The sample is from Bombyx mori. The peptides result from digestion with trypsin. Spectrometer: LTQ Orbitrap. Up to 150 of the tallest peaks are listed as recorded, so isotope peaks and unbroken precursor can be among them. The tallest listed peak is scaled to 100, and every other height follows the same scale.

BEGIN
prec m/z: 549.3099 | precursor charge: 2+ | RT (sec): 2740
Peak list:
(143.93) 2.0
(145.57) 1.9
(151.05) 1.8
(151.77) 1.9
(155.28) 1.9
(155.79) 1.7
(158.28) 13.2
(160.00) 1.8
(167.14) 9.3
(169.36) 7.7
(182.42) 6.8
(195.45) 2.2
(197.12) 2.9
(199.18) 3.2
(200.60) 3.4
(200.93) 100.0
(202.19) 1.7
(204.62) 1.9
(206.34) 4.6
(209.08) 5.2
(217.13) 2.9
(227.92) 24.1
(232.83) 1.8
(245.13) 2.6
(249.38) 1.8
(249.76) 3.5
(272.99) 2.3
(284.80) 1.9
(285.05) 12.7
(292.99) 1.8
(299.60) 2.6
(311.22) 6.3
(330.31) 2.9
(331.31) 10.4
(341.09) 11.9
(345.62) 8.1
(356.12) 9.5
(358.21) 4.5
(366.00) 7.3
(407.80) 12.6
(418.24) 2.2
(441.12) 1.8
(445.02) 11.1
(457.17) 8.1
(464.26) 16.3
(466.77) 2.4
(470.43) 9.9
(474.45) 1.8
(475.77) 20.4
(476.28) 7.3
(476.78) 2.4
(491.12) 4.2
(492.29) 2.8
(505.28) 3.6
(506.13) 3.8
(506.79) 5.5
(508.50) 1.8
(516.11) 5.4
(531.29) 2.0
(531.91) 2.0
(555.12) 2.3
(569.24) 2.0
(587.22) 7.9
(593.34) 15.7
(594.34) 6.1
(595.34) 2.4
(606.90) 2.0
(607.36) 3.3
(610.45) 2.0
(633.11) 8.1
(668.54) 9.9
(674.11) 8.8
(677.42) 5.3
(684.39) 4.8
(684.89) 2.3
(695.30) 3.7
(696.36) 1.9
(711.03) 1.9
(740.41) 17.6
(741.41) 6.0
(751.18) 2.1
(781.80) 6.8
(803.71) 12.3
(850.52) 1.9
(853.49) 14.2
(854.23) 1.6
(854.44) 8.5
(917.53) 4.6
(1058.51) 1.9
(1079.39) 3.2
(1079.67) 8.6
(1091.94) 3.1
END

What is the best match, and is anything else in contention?
FPLFTAVFR
Reliability: very strong
Other possibilities: none in contention

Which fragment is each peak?
a2 at 217.13, b2 at 245.13, b3 at 358.21, y7-H2O++ at 418.24, y8-H2O++ at 466.77, y8++ at 475.77, y8++ iso1 at 476.28, y8++ iso2 at 476.78, y4 at 492.29, b4 at 505.28, y5 at 593.34, y5 iso1 at 594.34, y6 at 740.41, y6 iso1 at 741.41, y7 at 853.49

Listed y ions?
y4, y5, y6, y7 and y8.

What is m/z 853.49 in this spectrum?
m/z 853.49: y7, the last 7 residues (LFTAVFR), charge 1+.

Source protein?
Glycerol-3-phosphate dehydrogenase [NAD(+)] (692517, A0A8R2HLH5), residues 323 to 331; the same sequence is also encoded elsewhere (other genes: 2).